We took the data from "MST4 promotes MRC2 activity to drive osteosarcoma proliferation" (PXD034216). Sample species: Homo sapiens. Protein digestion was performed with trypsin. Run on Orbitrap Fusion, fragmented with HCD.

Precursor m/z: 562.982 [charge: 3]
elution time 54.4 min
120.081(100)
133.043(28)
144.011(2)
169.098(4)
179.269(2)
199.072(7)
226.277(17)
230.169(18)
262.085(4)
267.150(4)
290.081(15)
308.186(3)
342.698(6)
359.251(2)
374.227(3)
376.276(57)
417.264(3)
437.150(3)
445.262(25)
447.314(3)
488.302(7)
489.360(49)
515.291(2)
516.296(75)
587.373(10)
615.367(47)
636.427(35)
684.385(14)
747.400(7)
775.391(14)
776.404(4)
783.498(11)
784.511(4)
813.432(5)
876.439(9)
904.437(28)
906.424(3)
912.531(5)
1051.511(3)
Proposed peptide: [TMT6plex]-SGAAVC[Carbamidomethyl]EFFLK[TMT6plex] (99%)
Modifications: a TMT 6/10/11-plex tag on the N-terminus, carbamidomethylation on C6 and a TMT 6/10/11-plex tag on K11
Monoisotopic mass: 1685.9217 Da
Intensity explained: 87%
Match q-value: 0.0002
Taxon: Homo sapiens
Precursor neutral mass: 1685.924 Da
Fragment assignments: {"120.081": "immonium F", "516.296": "b4", "376.276": "y1", "489.360": "y2", "615.367": "b5", "636.427": "y3", "904.437": "b7", "133.043": "immonium C(cam)", "445.262": "b3", "230.169": "whole tag", "290.081": "int C[Carbamidomethyl]E", "775.391": "b6", "783.498": "y4", "587.373": "a5", "876.439": "a7", "747.400": "a6", "488.302": "a4", "912.531": "y5", "262.085": "int C[Carbamidomethyl]E-28", "417.264": "a3", "437.150": "int C[Carbamidomethyl]EF", "374.227": "b2", "1051.511": "b8", "359.251": "y1-17"}